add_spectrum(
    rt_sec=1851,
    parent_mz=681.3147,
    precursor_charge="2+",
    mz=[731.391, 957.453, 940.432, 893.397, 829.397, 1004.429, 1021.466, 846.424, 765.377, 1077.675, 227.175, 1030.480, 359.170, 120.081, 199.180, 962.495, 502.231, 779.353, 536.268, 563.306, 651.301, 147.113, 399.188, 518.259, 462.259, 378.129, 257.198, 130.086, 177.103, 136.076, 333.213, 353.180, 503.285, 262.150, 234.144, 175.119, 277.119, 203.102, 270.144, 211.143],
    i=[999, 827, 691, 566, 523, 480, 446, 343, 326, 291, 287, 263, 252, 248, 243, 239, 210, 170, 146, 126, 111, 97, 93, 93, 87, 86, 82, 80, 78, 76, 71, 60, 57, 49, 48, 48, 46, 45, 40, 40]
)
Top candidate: [Gln->pyro-Glu]-QAGFEDPATEVSK, firm
Mods: cyclisation to pyroglutamate on the N-terminus; Chemical formula: C59H88N14O23; Protein match: Uncharacterized protein (CHLRE_13g581600v5, A8HTX7); Position in protein: 126-138; Protein's organism: Chlamydomonas reinhardtii; Measured neutral mass: 1360.615 Da
Labelled peaks: 147.113 -> y_1+ | 234.144 -> y_2+ | 333.213 -> y_3+ | 462.259 -> y_4+ | 563.306 -> y_5+ | 731.391 -> y_7+ | 846.424 -> y_8+ | 130.086 -> y_1-NH3+ | 829.397 -> y_8-NH3+ | 957.453 -> y_9-H2O+ | 270.144 -> internal PAT | 399.188 -> internal PATE | 120.081 -> immonium F

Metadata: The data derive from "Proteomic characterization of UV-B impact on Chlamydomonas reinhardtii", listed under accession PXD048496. Sample: Chlamydomonas reinhardtii. Recorded for this sample: material: cells, membrane-enriched pellet; treatment: control (UV-B blocked); time: 16 h; medium: High Salt Medium. The digest was prepared with trypsin. Acquired on Q Exactive HF.